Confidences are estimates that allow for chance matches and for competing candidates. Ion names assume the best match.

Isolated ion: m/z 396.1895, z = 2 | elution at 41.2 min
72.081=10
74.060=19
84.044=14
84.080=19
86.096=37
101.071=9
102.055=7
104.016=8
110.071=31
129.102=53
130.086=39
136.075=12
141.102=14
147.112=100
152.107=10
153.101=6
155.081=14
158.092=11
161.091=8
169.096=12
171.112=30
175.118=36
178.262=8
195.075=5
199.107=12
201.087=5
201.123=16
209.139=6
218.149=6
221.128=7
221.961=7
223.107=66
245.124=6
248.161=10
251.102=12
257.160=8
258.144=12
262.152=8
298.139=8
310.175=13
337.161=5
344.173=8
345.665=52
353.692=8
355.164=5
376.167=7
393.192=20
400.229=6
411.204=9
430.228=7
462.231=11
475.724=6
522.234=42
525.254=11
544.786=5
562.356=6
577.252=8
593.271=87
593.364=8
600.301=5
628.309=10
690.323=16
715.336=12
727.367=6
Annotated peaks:
175.12  y1 +R
262.15  y2 +S
393.19  y3 +M
522.23  y4 +E
593.27  y5 +A
690.32  y6 +P
345.67  y6^2
199.11  b2 +TP
158.09  y1-17
245.12  y2-17
376.17  y3-17
74.06  a1
171.11  a2
298.14  PAE internal
84.04  Imm-E-18
102.06  Imm-E
Best hit: TPAEMSR, probability 0.99
PTMs: none
Chemical formula: C31H54N10O12S
Cleavages seen: 6 of 6
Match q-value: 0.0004
Neutral mass: 790.364 Da
Order taken from the database: none

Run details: Experimental condition: organism: Saccharomyces cerevisiae. The digestion used trypsin. Fragmentation | HCD.